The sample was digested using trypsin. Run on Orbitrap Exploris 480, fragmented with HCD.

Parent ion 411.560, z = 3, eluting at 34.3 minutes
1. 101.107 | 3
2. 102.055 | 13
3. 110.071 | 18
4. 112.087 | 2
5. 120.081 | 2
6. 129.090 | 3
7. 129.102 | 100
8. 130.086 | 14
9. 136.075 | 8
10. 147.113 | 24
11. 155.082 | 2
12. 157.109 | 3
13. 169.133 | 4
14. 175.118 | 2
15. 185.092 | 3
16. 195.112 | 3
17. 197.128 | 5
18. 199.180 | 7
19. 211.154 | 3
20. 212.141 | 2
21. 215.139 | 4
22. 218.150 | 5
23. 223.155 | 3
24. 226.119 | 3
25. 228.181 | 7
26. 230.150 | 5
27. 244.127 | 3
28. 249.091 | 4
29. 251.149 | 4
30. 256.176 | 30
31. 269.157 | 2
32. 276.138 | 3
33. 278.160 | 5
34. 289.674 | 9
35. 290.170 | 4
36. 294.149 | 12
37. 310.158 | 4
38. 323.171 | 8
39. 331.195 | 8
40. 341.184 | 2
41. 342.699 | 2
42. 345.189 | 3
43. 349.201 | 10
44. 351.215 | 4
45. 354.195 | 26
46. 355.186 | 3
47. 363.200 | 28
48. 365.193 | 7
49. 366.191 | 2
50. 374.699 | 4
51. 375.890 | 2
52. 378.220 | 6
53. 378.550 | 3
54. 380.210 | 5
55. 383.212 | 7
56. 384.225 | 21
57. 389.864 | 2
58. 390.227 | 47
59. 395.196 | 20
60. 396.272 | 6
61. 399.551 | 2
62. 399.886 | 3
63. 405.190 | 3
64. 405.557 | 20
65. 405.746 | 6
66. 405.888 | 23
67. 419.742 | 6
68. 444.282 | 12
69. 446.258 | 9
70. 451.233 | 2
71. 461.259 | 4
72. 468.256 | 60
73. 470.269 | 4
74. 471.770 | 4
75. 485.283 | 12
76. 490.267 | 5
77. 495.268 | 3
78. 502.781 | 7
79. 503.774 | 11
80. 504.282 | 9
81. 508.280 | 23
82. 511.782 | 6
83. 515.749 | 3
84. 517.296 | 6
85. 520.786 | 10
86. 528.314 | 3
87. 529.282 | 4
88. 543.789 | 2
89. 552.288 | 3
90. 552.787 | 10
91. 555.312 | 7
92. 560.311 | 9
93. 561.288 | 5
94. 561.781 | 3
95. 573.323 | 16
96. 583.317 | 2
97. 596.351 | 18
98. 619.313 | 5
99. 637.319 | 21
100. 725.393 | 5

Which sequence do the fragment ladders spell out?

Charge 3+ and m/z 411.560 put the neutral mass of the precursor at 1231.658 Da.

Reading the y ions from the C-terminus, with water plus a proton (19.018) as the start:
y1 147.113: +128.095 = K
y2 294.149: +147.036 = M(+15.99)
y3 395.196: +101.047 = T
y4 508.280: +113.084 = L/I
y5 637.319: +129.039 = E
Going from the last y ion to the whole peptide (MH+): 595.35 = a gap that this step does not resolve

The b series is read from the N-terminus and starts from a proton (1.007):
b2 256.176: +255.169 = possibly R + V (order not shown)
b4 468.256: +212.080 = possibly D + P (order not shown)
b5 596.351: +128.095 = K
b6 725.393: +129.042 = E

That gives [255.169][212.080]KELTM[Oxidation]K; these steps do not settle the rest. L stands for leucine or isoleucine, which have the same mass.

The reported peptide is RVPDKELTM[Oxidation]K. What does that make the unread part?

- RV: calculated 255.170, observed 255.169
- PD: calculated 212.080, observed 212.080
The whole peptide comes to 1231.659 Da, against 1231.658 measured.

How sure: secure
Peak identities:
101.11: imm K
102.06: imm E
112.09: imm R-NH3
120.08: b2-NH3²⁺
129.10: y1-H2O
130.09: y1-NH3
147.11: y1
169.13: int. VP-CO
197.13: int. VP
215.14: int. LT
226.12: b4-NH3²⁺
228.18: a2
230.15: y2-CH4SO
244.13: int. DK
249.09: int. TM[Oxidation]
256.18: b2
276.14: y2-H2O
289.67: b5-H2O²⁺
294.15: y2
310.16: y5-H2O²⁺
331.20: y3-CH4SO
341.18: int. PDK
351.22: y6-CH4SO²⁺
354.20: b6-H2O²⁺
363.20: b6²⁺
374.70: y6-NH3²⁺
383.21: y6²⁺
390.23: parent-CH4SO³⁺
395.20: y3
405.56: parent-H2O³⁺
405.89: parent-NH3³⁺
419.74: b7²⁺
444.28: y4-CH4SO
451.23: b4-NH3
461.26: b8-H2O²⁺
468.26: b4
470.27: b8²⁺
490.27: y4-H2O
508.28: y4
543.79: b9²⁺
573.32: y5-CH4SO
596.35: b5
619.31: y5-H2O
637.32: y5
725.39: b6